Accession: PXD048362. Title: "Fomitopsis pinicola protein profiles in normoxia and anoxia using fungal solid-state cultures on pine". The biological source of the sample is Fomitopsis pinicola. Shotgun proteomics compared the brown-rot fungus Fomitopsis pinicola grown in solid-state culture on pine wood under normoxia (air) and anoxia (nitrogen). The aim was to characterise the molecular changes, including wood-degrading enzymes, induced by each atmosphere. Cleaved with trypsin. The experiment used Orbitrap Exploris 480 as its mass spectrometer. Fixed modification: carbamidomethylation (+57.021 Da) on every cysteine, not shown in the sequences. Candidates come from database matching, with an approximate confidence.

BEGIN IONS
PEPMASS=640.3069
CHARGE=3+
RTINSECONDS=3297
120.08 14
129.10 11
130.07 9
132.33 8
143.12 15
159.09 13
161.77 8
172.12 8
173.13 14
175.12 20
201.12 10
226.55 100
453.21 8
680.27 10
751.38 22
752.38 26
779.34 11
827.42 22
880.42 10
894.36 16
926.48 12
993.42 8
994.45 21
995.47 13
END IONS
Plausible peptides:
#1 RLEGQWGVVDVEDCTR 90%
Modified residues: only the fixed ones
Formula: C80H127N25O28S
Mass error: -0.7 ppm
Share of listed intensity explained: 34%
Protein: Peptidase S9 prolyl oligopeptidase catalytic domain-containing protein (FOMPIDRAFT_1038194, S8F3J7)
Position in protein: 477-492
Precursor neutral mass: 1917.899 Da
Peaks accounted for:
| m/z | ion |
|---|---|
| 159.09 | imm W |
| 175.12 | y1 |
| 680.27 | y5 |
| 752.38 | b6-H2O |
| 779.34 | y6 |
| 827.42 | b7 |
| 894.36 | y7 |
| 926.48 | b8 |
| 993.42 | y8 |